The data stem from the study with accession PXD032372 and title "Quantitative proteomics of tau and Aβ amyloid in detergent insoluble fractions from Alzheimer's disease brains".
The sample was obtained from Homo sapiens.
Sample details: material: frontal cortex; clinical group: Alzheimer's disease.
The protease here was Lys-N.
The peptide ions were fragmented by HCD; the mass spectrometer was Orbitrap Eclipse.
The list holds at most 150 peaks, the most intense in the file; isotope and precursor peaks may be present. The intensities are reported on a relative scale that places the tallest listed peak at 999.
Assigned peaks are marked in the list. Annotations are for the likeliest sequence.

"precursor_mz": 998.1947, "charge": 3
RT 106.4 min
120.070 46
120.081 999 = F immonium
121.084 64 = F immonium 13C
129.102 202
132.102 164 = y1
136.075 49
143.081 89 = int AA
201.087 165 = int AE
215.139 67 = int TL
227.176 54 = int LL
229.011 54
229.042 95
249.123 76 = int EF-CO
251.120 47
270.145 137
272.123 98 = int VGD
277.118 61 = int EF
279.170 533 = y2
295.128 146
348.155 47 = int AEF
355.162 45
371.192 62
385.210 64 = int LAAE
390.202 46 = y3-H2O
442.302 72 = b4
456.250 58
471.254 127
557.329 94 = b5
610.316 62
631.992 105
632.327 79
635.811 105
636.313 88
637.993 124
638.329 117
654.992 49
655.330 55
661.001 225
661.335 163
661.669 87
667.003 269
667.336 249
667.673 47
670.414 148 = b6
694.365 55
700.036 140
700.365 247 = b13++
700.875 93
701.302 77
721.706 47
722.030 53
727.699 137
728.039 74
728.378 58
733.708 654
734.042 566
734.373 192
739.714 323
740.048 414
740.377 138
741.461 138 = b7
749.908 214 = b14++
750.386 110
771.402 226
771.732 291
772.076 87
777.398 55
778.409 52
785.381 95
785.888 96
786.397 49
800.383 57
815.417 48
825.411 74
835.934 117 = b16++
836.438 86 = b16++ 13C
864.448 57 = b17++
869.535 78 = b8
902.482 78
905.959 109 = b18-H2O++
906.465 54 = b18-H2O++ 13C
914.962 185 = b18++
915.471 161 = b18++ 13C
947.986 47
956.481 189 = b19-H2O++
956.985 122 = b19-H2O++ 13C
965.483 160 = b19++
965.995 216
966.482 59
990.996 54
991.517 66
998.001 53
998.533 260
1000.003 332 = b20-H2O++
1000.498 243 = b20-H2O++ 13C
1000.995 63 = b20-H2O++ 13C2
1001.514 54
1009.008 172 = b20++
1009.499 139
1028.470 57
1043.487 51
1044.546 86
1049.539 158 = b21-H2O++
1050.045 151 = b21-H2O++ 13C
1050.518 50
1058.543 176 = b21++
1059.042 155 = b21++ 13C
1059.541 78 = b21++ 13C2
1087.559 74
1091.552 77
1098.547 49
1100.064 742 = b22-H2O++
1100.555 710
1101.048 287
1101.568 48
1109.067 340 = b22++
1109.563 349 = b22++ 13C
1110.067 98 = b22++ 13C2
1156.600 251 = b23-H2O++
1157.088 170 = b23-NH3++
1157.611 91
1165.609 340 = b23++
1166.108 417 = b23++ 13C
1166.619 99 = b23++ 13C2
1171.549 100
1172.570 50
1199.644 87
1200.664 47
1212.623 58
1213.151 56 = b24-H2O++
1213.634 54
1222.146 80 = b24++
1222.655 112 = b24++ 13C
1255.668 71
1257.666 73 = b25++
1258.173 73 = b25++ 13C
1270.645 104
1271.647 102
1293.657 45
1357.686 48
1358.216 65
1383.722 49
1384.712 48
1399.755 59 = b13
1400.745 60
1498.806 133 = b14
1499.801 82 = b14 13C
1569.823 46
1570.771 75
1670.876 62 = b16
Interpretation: KTLVDIAKSQDAEVGDGTTSVTLLAAEFL, probability 0.99
Mods: none
Chemical formula: C131H218N32O47
Cleavages seen: 19 of 28
Protein's organism: Homo sapiens